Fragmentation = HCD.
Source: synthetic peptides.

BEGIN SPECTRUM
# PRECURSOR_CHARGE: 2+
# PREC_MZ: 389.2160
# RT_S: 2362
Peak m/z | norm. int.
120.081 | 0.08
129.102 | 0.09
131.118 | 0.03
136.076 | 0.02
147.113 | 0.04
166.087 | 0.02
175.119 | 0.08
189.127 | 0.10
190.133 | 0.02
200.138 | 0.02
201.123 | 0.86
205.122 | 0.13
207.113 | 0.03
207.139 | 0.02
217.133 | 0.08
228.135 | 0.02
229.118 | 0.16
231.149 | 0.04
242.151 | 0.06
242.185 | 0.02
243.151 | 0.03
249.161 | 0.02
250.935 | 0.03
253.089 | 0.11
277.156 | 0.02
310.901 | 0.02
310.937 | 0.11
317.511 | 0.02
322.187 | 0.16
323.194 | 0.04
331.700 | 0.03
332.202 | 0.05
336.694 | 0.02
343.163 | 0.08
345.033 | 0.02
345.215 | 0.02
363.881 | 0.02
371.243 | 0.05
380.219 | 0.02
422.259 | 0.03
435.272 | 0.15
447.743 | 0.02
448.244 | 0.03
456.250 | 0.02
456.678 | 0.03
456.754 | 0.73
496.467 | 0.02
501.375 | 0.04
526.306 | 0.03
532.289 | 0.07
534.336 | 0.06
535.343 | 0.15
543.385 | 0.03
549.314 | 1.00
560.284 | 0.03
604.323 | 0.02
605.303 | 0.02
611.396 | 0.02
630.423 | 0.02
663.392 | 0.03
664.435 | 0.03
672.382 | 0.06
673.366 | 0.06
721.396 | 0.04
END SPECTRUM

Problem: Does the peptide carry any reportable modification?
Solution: No, there is none to report.

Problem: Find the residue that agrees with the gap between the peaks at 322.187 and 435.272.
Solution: Difference 113.085, in line with leucine or isoleucine (L/I) (residue mass 113.084).

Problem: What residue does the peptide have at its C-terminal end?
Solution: R, arginine.

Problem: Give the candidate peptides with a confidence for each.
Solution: DINIFR
Confidence: good, 95%
Runners-up: -

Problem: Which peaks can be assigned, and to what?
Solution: {"175.119": "y1", "322.187": "y2", "435.272": "y3", "549.314": "y4", "331.700": "y5++", "229.118": "b2", "343.163": "b3", "456.250": "b4", "532.289": "y4-NH3", "323.194": "y5-NH3++", "201.123": "a2", "200.138": "internal IN-CO", "228.135": "internal IN", "120.081": "immonium F"}

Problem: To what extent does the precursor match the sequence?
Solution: The error is -0.8 ppm, given a calculated m/z of 389.2163.

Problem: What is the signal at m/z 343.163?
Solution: The peak at m/z 343.163 belongs to b3, i.e. the first 3 residues (DIN), charge 1+.